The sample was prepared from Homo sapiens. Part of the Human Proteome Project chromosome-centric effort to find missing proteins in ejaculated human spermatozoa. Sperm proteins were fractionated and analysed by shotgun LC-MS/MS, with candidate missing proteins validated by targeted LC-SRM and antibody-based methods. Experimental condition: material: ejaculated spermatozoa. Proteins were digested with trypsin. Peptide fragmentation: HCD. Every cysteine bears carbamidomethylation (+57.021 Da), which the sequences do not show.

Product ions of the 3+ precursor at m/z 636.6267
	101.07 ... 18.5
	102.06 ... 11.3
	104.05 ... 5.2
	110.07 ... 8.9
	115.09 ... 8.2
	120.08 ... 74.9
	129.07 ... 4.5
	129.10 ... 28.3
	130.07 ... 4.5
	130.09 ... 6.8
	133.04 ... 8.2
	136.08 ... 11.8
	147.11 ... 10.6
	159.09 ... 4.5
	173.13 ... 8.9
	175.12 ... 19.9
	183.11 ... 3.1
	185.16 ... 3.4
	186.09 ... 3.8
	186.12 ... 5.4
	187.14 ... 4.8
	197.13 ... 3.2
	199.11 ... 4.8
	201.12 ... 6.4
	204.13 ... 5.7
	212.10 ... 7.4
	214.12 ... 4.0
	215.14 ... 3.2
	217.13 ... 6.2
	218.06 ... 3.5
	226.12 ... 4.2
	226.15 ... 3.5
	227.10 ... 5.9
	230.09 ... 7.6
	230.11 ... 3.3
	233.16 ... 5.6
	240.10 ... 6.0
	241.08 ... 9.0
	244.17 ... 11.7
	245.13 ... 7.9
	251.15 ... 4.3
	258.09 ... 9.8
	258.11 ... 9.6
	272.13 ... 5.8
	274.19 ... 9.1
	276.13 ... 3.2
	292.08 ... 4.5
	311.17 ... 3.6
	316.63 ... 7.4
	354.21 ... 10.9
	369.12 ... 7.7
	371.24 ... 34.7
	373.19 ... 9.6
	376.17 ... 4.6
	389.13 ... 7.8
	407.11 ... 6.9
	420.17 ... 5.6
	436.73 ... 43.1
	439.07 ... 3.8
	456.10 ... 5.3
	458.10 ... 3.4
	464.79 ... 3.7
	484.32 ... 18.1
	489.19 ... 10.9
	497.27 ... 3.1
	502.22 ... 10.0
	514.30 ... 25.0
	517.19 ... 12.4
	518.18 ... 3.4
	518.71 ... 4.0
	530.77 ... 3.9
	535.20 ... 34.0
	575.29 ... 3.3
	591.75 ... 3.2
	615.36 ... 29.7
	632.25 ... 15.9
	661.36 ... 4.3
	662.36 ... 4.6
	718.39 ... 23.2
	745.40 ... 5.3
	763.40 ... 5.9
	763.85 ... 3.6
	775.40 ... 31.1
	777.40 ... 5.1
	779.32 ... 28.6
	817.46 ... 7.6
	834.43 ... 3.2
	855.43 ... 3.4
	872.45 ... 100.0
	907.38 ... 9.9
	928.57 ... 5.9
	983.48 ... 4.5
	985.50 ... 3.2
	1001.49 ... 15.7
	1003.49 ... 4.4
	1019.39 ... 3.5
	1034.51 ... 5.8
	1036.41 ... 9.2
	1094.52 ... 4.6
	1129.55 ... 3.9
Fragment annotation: y1 +R 175.12; y2 +V 274.19; y3 +P 371.24; y3^2 186.12; y4 +L 484.32; y5 +M 615.36; y6 +C 775.40; y7 +P 872.45; y7^2 436.73; y8 +E 1001.49; y9 +Q 1129.55; b3 +KCM 420.17; b4 +D 535.20; b5 +P 632.25; b5^2 316.63; b6 +F 779.32; b7 +Q 907.38; b8 +E 1036.41; b8^2 518.71; y3-NH3 354.21; y7-NH3 855.43; y8-H2O 983.48; b4-H2O 517.19; b8-NH3 1019.39; internal PV 197.13; internal EP-CO 199.11; internal PF-CO 217.13; internal EP 227.10; internal PC-CO 230.09; internal QE-CO 230.11; internal QE-H2O 240.10; internal PF 245.13; internal PC 258.09; internal QE 258.11; internal FQ 276.13; internal CM 292.08; internal PFQ 373.19; internal PCM 389.13; internal CMD 407.11; Imm-Q 101.07; Imm-E 102.06; Imm-M 104.05; Imm-F 120.08; Imm-C(cam) 133.04
Possible sequences:
1. KCMDPFQEPCMLPVR (0.99)
Formula: C81H130N22O23S4; Monoisotopic mass: 1906.8562 Da; Error: +1.1 ppm; Matched intensity: 65%; Backbone bonds with an ion: 12 of 14; Source protein: WAP four-disulfide core domain protein 8 (WFDC8, Q8IUA0); Neutral mass: 1906.858 Da; Order not shown by the fragments: K1-M3